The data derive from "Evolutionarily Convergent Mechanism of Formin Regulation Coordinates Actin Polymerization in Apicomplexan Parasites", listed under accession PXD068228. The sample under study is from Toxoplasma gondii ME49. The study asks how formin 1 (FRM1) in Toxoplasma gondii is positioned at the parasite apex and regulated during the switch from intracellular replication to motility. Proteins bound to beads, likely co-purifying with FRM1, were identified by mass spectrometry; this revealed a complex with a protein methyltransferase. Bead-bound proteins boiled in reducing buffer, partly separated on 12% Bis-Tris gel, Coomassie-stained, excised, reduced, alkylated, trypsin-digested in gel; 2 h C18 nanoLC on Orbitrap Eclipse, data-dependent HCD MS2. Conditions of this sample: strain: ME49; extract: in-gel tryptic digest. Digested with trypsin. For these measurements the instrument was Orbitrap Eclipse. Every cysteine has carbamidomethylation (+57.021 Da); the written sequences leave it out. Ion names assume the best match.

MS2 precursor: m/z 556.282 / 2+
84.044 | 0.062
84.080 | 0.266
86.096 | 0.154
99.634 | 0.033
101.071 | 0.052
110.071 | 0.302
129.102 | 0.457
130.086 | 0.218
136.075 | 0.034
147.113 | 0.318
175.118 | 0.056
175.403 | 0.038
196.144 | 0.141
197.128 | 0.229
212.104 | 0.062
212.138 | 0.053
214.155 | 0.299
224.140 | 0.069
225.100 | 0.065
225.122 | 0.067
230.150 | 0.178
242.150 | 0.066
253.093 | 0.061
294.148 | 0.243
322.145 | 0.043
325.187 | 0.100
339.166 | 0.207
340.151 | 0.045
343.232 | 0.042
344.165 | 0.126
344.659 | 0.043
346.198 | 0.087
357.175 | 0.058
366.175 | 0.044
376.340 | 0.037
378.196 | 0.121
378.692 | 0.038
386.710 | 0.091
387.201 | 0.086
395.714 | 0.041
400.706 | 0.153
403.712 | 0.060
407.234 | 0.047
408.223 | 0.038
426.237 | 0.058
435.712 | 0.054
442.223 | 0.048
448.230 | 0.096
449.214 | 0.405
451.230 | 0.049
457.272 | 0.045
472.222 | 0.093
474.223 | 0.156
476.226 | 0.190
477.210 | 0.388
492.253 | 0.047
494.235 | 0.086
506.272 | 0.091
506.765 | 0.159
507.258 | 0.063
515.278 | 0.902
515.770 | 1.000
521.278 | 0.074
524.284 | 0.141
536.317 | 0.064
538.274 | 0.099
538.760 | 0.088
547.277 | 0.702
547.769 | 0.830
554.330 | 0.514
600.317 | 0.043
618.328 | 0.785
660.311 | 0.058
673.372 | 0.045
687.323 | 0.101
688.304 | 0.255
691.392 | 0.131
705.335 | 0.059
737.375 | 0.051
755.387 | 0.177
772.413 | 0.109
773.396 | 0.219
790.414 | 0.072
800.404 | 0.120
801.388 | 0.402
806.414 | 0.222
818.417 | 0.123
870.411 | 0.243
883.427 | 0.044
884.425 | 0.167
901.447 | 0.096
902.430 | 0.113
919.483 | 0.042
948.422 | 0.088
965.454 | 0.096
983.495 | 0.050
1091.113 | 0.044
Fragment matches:
| m/z | ion |
|---|---|
| 84.044 | immonium Q-NH3 |
| 84.080 | immonium K-NH3 |
| 86.096 | immonium L/I |
| 101.071 | a1 |
| 110.071 | immonium H |
| 129.102 | y1-H2O |
| 130.086 | y1-NH3 |
| 147.113 | y1 |
| 212.104 | int. PN |
| 214.155 | a2 |
| 224.140 | b2-H2O |
| 225.100 | int. DH-CO |
| 225.122 | b2-NH3 |
| 230.150 | y2-CH4SO |
| 242.150 | b2 |
| 253.093 | int. DH |
| 294.148 | y2 |
| 325.187 | int. PNI |
| 339.166 | b3-H2O |
| 340.151 | b3-NH3 |
| 343.232 | y3-CH4SO |
| 344.165 | b6-H2O²⁺ |
| 344.659 | b6-NH3²⁺ |
| 346.198 | y6-CH4SO²⁺ |
| 357.175 | b3 |
| 366.175 | int. LDH |
| 378.196 | y6²⁺ |
| 400.706 | b7-H2O²⁺ |
| 403.712 | y7-CH4SO²⁺ |
| 407.234 | y3 |
| 435.712 | y7²⁺ |
| 472.222 | int. PNIM(+15.99) |
| 474.223 | b8-H2O²⁺ |
| 476.226 | b4-H2O |
| 477.210 | b4-NH3 |
| 492.253 | y8²⁺ |
| 494.235 | b4 |
| 521.278 | y4 |
| 524.284 | precursor-CH4SO²⁺ |
| 547.277 | precursor-H2O²⁺ |
| 547.769 | precursor-NH3²⁺ |
| 554.330 | y5-CH4SO |
| 618.328 | y5 |
| 687.323 | b6-H2O |
| 688.304 | b6-NH3 |
| 691.392 | y6-CH4SO |
| 705.335 | b6 |
| 755.387 | y6 |
| 800.404 | b7-H2O |
| 801.388 | b7-NH3 |
| 806.414 | y7-CH4SO |
| 818.417 | b7 |
| 870.411 | y7 |
| 901.447 | b8-CH4SO |
| 948.422 | b8-NH3 |
| 965.454 | b8 |
| 983.495 | y8 |
Proposed sequence: QLDHPNIM(+15.99)K
Confidence: near certain
Other contenders: -
Modifications: oxidation on M8 | Chemical formula: C47H78N14O15S | Intensity explained: 67% | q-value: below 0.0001 | Measured neutral mass: 1110.549 Da | Order not fixed by the main ion series: none